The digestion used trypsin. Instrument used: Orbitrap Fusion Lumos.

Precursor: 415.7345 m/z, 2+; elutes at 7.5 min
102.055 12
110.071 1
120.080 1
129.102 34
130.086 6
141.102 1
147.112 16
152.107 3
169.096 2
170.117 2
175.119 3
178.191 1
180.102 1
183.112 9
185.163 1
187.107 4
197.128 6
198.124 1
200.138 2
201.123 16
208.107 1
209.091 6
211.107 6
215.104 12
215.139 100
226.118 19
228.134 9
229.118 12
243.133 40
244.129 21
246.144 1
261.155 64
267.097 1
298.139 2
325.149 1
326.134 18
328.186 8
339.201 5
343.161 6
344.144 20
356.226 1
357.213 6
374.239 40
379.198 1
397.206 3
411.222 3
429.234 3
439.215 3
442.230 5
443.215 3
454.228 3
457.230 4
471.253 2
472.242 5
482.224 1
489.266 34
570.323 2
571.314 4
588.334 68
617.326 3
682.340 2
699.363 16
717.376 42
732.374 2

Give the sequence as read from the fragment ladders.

The precursor, m/z 415.7345 with charge state 2+, has neutral mass 829.454 Da.

From the C-terminus, the y series, with water plus one proton (19.018) as its origin:
y1 147.112: +128.094 = K
y2 261.155: +114.043 = N
y3 374.239: +113.084 = L/I
y4 489.266: +115.027 = D
y5 588.334: +99.068 = V
y6 717.376: +129.042 = E
Gap from the last y ion to MH+: 113.09 = L/I

With a proton (1.007) as the starting point, the b ladder from the N-terminus reads:
b2 243.133: +242.126 = a mass that would fit E + L/I, or K + N
b4 457.230: +214.097 = a mass that would fit D + V
Subtract the last b ion from the whole peptide (MH+, less water): 355.22 = an unassigned stretch

The peptide assignment is LEVDLNK, for which the calculated mass is 829.455 Da. The masses do not tell L from I, so that choice is not read from the ladders.

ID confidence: 99%
Peak labels: 102.055 -> imm(E); 129.102 -> y1-H2O+; 130.086 -> y1-NH3+; 147.112 -> y1+; 187.107 -> internal-VD-CO; 200.138 -> internal-LN-CO; 201.123 -> internal-EV-CO; 211.107 -> internal-EV-H2O; 215.104 -> internal-VD; 215.139 -> a2+; 228.134 -> internal-LN; 229.118 -> internal-EV; 243.133 -> b2+; 244.129 -> y2-NH3+; 261.155 -> y2+; 326.134 -> internal-EVD-H2O; 328.186 -> internal-VDL; 343.161 -> internal-DLN; 344.144 -> internal-EVD; 356.226 -> y3-H2O+; 357.213 -> y3-NH3+; 374.239 -> y3+; 429.234 -> a4+; 439.215 -> b4-H2O+; 442.230 -> internal-VDLN; 457.230 -> b4+; 471.253 -> y4-H2O+; 472.242 -> y4-NH3+; 489.266 -> y4+; 588.334 -> y5+; 699.363 -> y6-H2O+; 717.376 -> y6+